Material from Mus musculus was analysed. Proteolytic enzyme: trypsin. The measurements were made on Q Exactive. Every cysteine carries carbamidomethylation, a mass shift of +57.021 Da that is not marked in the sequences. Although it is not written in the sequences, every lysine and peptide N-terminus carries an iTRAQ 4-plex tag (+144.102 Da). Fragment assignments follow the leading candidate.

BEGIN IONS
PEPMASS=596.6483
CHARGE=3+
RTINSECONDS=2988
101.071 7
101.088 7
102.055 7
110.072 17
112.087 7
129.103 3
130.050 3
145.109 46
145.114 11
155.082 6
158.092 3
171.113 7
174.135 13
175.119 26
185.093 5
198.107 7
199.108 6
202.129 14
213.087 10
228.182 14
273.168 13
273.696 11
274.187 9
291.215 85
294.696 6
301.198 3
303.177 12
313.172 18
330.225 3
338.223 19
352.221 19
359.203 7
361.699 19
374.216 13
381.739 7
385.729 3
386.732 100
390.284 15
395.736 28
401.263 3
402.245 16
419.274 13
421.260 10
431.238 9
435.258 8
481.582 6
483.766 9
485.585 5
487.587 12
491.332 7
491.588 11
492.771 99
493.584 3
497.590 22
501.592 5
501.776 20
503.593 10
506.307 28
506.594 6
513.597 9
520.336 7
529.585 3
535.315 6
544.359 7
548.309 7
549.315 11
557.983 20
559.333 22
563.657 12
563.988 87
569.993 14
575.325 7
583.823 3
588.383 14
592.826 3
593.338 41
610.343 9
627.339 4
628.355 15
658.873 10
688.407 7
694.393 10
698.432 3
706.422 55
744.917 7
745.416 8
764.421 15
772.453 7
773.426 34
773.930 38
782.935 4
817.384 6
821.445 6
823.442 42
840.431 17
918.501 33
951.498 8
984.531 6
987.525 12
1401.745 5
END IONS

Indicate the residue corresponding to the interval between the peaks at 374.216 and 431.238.
The spacing comes out at 57.022. That corresponds to glycine (G), residue mass 57.021.

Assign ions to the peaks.
101.071 imm Q
145.109 tag ion
174.135 a1+
185.093 int(PD-CO)
202.129 b1+
213.087 int(PD)
274.187 y1-NH3+
291.215 y1+
303.177 b2+
330.225 int(GK)
352.221 b5++
374.216 b3+
386.732 b6-H3PO4++
401.263 y2-H2O+
402.245 y2-NH3+
419.274 y2+
431.238 b4+
435.258 b7-H3PO4++
492.771 b8-H3PO4++
506.307 y3+
549.315 b9-H3PO4++
563.988 prec-H3PO4+++
575.325 y4-H2O+
592.826 b10-H3PO4++
593.338 y4+
658.873 y10-H3PO4++
688.407 y5-H2O+
694.393 y11-H3PO4++
706.422 y5+
744.917 y12-H3PO4++
745.416 y12-H3PO4++ iso1
772.453 b6-H3PO4+
821.445 y6+
918.501 y7+
984.531 b8-H3PO4+
987.525 y8-H3PO4+

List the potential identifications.
1. GTAGKS[Phospho]PDLSSQK (0.99)

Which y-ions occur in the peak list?
y1, y2, y3, y4, y5, y6 and y7.

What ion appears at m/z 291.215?
That's y1+ at m/z 291.215, in other words the last residue (K), charge 1+.

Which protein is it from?
1-phosphatidylinositol 3-phosphate 5-kinase (Pikfyve, Q9Z1T6), residues 1748 to 1760.